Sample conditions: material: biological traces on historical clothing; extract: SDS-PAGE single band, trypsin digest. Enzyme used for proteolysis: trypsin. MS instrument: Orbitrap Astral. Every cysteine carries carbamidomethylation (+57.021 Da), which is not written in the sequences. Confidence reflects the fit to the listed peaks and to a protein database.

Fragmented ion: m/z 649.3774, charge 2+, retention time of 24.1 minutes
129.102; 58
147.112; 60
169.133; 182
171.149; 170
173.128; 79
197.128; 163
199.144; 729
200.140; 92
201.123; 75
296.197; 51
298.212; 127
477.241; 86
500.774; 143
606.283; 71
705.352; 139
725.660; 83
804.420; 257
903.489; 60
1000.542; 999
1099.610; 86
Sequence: VVVDSGLERVPK
Conf.: 0.90
Other candidates: none found
Formula: C57H100N16O18
Precursor mass error: +0.1 ppm
Intensity explained: 73%
Bond coverage: 3 of 11
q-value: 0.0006
Order not shown by the fragments: D4-P11
Identified fragments: 129.102 y1-H2O+; 147.112 y1+; 169.133 VP-CO internal; 171.149 a2+; 197.128 VP internal; 199.144 b2+; 298.212 b3+; 500.774 y9++; 1000.542 y9+; 1099.610 y10+